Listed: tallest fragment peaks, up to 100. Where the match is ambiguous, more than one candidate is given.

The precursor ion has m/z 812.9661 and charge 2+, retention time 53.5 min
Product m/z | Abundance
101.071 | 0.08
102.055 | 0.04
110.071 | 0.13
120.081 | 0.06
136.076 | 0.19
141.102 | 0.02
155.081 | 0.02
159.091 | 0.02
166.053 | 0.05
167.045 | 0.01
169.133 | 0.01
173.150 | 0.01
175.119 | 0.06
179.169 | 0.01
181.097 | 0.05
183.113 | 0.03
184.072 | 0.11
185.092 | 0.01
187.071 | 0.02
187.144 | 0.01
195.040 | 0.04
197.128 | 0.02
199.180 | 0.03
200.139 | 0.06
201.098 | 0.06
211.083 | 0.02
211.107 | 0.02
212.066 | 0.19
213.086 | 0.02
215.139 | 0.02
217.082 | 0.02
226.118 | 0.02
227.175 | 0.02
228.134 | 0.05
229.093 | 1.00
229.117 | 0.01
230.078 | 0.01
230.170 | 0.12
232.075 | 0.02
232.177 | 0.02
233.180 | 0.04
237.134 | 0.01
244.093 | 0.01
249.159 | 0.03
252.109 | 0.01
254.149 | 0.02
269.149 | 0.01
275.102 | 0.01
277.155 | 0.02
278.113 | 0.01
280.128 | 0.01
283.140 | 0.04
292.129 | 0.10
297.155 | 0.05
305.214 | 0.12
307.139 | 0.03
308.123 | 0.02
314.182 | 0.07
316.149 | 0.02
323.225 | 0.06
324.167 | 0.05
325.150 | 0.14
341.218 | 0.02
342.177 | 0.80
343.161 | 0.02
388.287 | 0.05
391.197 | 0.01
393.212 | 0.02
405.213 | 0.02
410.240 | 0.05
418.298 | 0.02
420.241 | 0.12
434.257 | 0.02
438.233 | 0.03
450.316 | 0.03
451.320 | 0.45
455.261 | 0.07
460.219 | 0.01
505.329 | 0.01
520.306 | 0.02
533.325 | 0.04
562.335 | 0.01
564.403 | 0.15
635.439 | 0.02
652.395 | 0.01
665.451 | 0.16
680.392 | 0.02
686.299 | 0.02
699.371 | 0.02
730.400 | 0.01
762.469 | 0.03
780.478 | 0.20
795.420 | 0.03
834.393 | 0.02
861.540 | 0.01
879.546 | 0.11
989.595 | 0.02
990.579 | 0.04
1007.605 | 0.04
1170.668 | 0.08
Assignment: NNLIYQVDTLK(tmtpro) [very high, 99%]
Modified residues: a TMTpro tag on K11
Chemical formula: C67[13C]7H122N16[15N]2O22
Calculated mass: 1623.9157 Da
Share of listed intensity explained: 71%
Backbone bonds with an ion: 9 of 10
Species: Homo sapiens
Residues the ladder does not order: none
Peak labels: 451.320: y1; 564.403: y2; 665.451: y3; 780.478: y4; 879.546: y5; 1007.605: y6; 1170.668: y7; 229.093: b2; 342.177: b3; 455.261: b4; 762.469: y4-H2O; 861.540: y5-H2O; 989.595: y6-H2O; 990.579: y6-NH3; 211.083: b2-H2O; 212.066: b2-NH3; 324.167: b3-H2O; 325.150: b3-NH3; 438.233: b4-NH3; 201.098: a2; 314.182: a3; 187.144: int. TL-CO; 197.128: int. TL-H2O; 199.180: int. LI-CO; 200.139: int. NL-CO; 215.139: int. TL; 217.082: int. DT; 227.175: int. LI; 228.134: int. NL; 249.159: int. IY-CO; 277.155: int. IY; 292.129: int. YQ; 316.149: int. VDT; 341.218: int. NLI; 343.161: int. QVD; 391.197: int. YQV; 405.213: int. IYQ; 101.071: immonium Q; 136.076: immonium Y; 305.214: tag ion

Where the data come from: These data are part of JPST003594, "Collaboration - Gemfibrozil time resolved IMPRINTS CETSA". Taxon: Homo sapiens. Time-resolved IMPRINTS-CETSA (thermal shift proteomics) study of PC3 prostate cancer cells treated with 1 mM gemfibrozil, to find proteins whose thermal stability changes over time after treatment. DMSO control and four treatment times (30 min, 2 h, 6 h, 12 h) in three biological replicates were TMT16-multiplexed per heating temperature and fractionated before LC-MS. Experimental condition: strain: PC3; fraction: 7. Proteins were digested with trypsin. The instrument was Q Exactive, and the fragmentation method was HCD.